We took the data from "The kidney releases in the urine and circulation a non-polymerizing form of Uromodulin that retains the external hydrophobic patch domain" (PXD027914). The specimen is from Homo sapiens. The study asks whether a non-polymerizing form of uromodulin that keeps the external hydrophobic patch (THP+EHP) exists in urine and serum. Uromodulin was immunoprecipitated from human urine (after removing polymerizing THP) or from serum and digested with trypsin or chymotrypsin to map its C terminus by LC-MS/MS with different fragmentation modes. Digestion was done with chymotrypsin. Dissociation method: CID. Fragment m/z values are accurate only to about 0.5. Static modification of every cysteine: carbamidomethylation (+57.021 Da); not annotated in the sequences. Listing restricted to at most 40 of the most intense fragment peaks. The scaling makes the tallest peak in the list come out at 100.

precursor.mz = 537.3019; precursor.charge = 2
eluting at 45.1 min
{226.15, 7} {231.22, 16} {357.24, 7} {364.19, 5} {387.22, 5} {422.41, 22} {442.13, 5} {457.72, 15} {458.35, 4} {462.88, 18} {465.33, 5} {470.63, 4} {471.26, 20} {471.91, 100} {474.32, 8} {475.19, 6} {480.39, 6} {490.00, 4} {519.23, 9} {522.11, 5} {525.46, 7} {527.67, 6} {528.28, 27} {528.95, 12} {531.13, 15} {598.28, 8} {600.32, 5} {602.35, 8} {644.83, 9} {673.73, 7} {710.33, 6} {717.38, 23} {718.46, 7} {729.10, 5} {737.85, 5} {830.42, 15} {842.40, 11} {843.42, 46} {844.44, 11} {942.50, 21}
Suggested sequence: GSVIDQSRVL
Probability: 99%
Elemental formula: C45H80N14O16; Monoisotopic mass: 1072.5877 Da; Precursor mass error: +1.5 ppm; Share of listed intensity explained: 63%; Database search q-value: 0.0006; Residues whose order the peaks leave open: G1-S2
Peak identities: 226.15 is b3-H2O, 231.22 is y2, 357.24 is b4, 387.22 is y3, 422.41 is b8 2+, 465.33 is y8 2+, 471.91 is b9 2+, 474.32 is y4, 528.28 is parent-H2O 2+, 600.32 is b6, 602.35 is y5, 717.38 is y6, 718.46 is y6 iso1, 830.42 is y7, 843.42 is b8, 844.44 is b8 iso1, 942.50 is b9